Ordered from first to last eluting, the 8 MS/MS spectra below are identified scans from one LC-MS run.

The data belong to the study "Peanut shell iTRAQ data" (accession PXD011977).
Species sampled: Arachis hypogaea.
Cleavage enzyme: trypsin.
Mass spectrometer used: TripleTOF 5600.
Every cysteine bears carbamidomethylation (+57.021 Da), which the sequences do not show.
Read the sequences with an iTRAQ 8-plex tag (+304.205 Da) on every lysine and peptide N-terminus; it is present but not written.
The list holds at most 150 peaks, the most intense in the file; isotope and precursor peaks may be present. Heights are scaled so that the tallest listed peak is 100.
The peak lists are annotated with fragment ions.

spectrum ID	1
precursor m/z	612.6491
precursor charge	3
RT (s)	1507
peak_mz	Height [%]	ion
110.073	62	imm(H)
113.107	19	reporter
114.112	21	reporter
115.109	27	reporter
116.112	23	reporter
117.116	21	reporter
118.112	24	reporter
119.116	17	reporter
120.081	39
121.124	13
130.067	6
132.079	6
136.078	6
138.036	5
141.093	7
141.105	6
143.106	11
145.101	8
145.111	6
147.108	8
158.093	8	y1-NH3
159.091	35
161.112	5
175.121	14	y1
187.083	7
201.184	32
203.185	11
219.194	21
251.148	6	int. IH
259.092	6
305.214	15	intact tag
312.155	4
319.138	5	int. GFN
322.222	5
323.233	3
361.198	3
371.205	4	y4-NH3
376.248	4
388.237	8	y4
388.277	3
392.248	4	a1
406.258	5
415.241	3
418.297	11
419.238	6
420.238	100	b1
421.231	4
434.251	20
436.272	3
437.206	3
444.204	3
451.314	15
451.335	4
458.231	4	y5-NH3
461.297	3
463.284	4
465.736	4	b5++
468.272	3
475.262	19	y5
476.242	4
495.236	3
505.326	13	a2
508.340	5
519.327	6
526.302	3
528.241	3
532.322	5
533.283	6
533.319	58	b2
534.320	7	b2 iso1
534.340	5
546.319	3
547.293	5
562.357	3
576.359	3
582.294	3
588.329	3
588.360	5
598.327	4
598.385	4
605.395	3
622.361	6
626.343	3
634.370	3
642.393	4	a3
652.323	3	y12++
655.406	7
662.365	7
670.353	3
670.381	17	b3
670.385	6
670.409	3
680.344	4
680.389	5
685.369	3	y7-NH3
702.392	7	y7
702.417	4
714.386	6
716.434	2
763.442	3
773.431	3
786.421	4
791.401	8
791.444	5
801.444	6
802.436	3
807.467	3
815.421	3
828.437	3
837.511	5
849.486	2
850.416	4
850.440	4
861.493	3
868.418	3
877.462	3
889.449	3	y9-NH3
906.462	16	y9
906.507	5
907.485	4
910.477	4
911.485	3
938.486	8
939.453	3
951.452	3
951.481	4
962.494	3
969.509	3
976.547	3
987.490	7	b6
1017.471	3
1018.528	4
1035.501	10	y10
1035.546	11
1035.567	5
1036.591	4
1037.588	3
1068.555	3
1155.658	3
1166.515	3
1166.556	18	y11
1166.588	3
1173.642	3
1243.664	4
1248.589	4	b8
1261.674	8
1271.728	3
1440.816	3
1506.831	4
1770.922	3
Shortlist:
1) DIHMEGFNISVGGR [good]
Formula: C72[13C]7H126N23[15N]O24S
Mass error: -2.6 ppm
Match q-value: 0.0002
Precursor neutral mass: 1834.925 Da
Order not shown by the fragments: V11-G13

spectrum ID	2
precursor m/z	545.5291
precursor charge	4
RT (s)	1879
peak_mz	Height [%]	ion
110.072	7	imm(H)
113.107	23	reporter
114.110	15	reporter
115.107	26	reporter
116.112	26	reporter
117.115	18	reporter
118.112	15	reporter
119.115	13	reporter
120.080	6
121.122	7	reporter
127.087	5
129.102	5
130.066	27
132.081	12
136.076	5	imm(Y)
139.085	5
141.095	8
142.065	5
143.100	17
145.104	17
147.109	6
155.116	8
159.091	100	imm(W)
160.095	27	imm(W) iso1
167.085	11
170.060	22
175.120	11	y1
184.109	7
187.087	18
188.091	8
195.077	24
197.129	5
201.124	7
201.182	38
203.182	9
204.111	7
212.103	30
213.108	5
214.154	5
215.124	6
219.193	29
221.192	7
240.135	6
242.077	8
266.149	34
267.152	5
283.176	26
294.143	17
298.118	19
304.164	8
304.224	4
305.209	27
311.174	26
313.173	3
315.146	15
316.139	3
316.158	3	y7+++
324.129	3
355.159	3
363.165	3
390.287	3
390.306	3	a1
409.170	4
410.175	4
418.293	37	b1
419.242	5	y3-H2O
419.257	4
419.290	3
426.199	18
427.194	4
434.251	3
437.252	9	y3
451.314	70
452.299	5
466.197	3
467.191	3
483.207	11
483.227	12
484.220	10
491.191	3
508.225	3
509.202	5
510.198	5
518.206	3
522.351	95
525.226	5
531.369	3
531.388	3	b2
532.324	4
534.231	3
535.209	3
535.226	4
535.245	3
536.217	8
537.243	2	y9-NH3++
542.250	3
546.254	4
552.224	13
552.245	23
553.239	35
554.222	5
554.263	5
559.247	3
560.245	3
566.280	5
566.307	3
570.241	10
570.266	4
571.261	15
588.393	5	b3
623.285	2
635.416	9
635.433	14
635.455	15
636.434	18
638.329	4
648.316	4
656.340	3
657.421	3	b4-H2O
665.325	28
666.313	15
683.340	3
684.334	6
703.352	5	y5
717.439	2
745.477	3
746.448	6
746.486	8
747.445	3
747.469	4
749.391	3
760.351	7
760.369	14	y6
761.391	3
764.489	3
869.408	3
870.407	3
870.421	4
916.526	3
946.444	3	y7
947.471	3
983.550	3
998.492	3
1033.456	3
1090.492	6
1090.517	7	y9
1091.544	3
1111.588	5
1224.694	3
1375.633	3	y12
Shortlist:
1) LLGSEGDIGSWGHEYVR [firm]
Formula: C90[13C]7H147N26[15N]O30
Mass error: -6.4 ppm
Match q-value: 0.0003
Source protein: 26S proteasome non-ATPase regulatory subunit 2 homolog (Ahy_A03g015199, A0A445E060)
Precursor neutral mass: 2178.087 Da
Order not shown by the fragments: S4-E5, G6-I8, G9-S10, H13-E14, Y15-V16

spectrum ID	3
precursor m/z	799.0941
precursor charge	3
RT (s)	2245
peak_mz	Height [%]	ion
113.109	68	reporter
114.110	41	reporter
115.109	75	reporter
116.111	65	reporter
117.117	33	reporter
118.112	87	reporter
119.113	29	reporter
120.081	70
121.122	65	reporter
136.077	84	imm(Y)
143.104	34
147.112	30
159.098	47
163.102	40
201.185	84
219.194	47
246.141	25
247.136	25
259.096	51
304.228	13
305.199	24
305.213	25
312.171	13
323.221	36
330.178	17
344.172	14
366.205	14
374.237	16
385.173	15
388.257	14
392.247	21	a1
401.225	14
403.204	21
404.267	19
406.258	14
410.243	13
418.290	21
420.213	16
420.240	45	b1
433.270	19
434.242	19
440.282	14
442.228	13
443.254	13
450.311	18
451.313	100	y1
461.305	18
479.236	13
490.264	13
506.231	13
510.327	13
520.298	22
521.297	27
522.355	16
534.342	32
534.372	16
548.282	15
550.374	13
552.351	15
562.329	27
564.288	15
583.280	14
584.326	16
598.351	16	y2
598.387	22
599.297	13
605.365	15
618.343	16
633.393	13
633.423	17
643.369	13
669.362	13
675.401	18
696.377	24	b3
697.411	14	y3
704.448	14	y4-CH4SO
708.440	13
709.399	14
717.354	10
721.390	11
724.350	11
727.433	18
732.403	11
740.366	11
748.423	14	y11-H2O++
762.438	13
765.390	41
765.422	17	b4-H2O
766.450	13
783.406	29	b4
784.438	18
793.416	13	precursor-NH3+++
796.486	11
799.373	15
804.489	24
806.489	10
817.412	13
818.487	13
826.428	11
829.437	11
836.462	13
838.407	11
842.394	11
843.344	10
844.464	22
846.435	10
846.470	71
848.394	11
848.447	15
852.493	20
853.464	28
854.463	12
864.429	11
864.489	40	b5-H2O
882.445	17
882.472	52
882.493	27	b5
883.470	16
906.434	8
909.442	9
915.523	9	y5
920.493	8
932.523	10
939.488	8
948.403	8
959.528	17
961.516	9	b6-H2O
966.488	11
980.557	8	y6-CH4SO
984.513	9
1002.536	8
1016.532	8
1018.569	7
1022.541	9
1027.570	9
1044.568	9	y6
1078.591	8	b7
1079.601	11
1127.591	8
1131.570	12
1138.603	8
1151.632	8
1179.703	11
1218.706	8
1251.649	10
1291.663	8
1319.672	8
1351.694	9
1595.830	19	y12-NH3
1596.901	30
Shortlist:
1) DYLSVPVTTAEFAVM[Oxidation]K [good]
Formula: C95[13C]14H175N23[15N]2O32S
Mass error: -15.1 ppm
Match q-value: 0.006
Precursor neutral mass: 2394.260 Da
Order not shown by the fragments: Y2-L3, P6-V7, T8-A10, F12-A13

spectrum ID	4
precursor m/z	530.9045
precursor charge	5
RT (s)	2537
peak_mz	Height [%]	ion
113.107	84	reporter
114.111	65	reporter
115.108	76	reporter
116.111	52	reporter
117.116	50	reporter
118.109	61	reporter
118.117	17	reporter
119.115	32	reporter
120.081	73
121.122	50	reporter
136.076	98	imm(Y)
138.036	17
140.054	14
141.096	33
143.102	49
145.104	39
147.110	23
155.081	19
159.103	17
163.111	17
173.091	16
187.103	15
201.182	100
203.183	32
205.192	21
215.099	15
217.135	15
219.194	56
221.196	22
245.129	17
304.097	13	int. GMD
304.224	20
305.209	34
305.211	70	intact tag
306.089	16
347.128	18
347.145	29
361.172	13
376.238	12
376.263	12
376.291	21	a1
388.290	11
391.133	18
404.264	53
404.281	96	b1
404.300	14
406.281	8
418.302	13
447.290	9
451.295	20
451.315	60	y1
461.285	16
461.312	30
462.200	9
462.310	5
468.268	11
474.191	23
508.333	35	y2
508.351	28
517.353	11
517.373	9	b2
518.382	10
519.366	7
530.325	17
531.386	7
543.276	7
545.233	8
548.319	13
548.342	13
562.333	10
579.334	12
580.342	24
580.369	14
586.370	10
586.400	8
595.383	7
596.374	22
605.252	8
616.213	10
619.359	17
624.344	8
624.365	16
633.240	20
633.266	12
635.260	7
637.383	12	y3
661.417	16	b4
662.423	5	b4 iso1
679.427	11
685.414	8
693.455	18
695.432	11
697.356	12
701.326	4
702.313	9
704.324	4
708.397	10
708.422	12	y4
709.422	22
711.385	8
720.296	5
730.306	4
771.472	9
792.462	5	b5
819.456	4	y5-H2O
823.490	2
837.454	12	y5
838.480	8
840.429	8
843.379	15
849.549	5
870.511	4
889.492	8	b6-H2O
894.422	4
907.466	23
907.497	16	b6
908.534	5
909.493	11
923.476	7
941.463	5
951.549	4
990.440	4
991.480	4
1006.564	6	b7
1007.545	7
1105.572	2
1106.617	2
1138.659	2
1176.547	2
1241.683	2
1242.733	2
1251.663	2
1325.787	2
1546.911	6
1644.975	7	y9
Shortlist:
1) VLSGMDVVYKIEAEGK [firm]
Formula: C98[13C]21H200N27[15N]3O34S
Mass error: -12.0 ppm
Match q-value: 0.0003
Source protein: Peptidyl-prolyl cis-trans isomerase (Ahy_A01g004413, A0A445EW07)
Precursor neutral mass: 2649.486 Da
Order not shown by the fragments: S3-G4, V8-I11

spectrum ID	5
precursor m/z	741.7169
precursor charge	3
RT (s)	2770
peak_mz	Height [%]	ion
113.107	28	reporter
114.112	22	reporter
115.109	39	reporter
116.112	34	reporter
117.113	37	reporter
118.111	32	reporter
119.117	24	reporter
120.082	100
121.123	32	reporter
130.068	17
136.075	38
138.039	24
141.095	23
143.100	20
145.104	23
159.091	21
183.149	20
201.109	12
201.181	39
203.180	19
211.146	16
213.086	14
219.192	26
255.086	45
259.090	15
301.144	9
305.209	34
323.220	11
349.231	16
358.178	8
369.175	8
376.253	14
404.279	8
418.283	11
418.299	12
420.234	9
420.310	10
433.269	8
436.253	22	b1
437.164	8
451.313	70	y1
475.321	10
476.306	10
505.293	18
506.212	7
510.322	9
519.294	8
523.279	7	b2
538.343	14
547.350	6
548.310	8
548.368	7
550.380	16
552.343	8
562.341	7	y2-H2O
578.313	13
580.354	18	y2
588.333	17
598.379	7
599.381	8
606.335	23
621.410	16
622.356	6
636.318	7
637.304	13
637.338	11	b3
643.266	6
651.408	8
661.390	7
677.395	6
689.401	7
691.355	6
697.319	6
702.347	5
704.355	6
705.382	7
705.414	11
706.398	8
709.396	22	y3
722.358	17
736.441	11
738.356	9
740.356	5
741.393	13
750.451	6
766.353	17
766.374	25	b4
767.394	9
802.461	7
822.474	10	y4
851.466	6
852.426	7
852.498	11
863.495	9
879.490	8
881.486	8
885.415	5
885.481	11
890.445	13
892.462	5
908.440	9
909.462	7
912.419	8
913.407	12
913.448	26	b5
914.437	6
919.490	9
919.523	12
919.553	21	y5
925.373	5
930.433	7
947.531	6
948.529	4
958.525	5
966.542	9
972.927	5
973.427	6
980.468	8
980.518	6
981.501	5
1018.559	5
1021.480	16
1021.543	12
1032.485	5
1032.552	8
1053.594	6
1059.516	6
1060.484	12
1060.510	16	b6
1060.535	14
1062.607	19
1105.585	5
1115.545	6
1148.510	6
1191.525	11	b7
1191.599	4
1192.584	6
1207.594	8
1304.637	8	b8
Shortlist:
1) MSNEFFMLPLEEK [firm]
Formula: C87[13C]14H159N21[15N]2O28S2
Mass error: -12.9 ppm
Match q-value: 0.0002
Precursor neutral mass: 2222.129 Da
Order not shown by the fragments: none

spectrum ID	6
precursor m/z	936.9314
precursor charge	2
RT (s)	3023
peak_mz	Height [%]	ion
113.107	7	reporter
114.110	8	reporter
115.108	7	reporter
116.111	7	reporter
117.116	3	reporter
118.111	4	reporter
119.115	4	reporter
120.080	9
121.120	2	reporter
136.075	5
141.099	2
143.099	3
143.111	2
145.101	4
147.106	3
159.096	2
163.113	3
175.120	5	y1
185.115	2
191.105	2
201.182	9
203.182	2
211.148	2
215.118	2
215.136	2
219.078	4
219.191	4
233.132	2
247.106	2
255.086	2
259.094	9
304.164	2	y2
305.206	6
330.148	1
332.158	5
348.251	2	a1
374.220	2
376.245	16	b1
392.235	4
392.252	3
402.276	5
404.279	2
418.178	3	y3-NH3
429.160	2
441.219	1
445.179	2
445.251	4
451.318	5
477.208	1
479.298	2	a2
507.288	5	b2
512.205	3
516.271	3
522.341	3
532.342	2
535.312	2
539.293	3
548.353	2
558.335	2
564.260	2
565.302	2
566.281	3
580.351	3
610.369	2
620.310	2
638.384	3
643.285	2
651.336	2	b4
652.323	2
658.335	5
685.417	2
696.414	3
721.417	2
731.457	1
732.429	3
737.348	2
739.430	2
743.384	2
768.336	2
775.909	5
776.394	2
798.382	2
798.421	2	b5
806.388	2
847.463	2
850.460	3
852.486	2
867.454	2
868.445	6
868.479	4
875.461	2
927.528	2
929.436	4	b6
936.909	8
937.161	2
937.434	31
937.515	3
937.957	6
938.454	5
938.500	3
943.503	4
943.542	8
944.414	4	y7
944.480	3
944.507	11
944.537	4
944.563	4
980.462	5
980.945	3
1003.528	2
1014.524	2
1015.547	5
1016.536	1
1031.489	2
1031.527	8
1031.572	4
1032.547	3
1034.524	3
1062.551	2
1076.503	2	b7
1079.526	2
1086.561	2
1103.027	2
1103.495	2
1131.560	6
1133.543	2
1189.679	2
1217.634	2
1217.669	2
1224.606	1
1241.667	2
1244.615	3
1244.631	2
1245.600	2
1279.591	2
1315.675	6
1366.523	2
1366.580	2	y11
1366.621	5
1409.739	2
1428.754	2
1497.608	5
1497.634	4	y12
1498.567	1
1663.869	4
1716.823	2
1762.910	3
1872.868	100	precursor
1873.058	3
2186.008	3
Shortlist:
1) AMSGFMFFSQMER [good]
Formula: C76[13C]7H125N20[15N]O22S3
Mass error: -10.3 ppm
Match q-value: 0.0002
Source protein: FACT complex subunit SSRP1 (Ahy_B10g105445, A0A444X808)
Precursor neutral mass: 1871.848 Da
Order not shown by the fragments: S3-G4, F8-M11

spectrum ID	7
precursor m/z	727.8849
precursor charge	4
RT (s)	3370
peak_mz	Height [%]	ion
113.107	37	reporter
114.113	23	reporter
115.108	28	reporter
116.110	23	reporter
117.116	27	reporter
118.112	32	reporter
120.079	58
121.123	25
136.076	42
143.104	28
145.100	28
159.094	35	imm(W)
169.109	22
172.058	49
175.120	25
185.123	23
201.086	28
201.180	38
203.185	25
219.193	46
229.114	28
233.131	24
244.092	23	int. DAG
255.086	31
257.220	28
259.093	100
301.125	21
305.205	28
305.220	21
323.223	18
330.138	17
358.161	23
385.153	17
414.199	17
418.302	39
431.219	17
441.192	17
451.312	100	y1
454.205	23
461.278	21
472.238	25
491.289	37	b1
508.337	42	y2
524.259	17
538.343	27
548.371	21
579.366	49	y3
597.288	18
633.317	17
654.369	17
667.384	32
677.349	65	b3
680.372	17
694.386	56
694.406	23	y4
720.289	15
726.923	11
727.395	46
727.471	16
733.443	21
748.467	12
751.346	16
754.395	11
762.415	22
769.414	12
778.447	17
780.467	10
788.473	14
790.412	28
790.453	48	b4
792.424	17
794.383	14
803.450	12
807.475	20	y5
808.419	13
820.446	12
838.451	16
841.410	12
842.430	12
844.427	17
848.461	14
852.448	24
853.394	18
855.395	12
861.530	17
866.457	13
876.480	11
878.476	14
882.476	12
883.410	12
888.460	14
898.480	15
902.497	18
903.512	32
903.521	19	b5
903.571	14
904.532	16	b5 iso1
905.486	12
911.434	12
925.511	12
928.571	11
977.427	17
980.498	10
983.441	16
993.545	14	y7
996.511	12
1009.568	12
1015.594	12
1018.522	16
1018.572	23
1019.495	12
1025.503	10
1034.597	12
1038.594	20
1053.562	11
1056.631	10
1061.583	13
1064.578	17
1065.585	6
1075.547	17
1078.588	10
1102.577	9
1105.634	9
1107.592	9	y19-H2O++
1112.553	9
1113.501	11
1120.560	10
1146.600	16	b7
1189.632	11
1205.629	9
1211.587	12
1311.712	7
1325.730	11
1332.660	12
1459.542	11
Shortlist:
1) WADLIDQNASELAALDAIDAGK [firm]
Formula: C114[13C]14H206N32[15N]2O42
Mass error: -11.5 ppm
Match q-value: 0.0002
Precursor neutral mass: 2907.510 Da
Order not shown by the fragments: A2-D3, D6-Q7, N8-L15, D16-A17

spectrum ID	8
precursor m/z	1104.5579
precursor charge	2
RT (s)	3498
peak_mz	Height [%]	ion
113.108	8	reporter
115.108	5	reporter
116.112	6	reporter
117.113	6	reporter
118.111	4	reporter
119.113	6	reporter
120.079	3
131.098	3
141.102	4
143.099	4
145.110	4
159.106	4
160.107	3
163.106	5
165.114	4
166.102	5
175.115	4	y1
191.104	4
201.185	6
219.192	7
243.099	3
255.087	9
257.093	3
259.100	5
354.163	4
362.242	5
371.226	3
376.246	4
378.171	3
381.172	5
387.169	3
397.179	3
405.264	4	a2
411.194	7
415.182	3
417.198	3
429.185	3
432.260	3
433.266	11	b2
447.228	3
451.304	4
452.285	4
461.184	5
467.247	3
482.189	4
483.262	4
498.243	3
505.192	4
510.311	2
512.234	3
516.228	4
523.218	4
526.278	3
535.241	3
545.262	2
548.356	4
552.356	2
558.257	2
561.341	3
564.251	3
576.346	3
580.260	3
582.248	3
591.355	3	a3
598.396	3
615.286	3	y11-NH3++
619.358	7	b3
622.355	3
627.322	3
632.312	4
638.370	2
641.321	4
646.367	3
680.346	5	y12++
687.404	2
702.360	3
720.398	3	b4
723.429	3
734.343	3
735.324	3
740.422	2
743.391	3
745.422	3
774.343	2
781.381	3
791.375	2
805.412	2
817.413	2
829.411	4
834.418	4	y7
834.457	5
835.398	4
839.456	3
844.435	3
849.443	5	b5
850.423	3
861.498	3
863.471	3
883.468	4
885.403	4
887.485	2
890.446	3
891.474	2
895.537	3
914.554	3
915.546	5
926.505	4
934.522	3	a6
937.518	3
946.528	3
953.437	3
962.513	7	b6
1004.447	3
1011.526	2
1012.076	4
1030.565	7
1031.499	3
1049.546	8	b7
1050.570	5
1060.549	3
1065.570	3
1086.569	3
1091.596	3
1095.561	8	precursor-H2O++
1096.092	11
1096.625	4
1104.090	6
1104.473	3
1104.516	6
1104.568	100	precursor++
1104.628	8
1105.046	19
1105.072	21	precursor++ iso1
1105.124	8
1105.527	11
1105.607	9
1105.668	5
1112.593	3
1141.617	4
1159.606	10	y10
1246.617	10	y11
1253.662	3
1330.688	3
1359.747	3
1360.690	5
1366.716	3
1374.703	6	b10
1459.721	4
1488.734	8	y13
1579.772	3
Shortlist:
1) GAWTELSPLDVMQMLGR [good]
Formula: C90[13C]7H158N25[15N]O28S2
Mass error: -16.9 ppm
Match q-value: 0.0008
Precursor neutral mass: 2207.101 Da
Order not shown by the fragments: G1-A2, P8-D10, V11-G16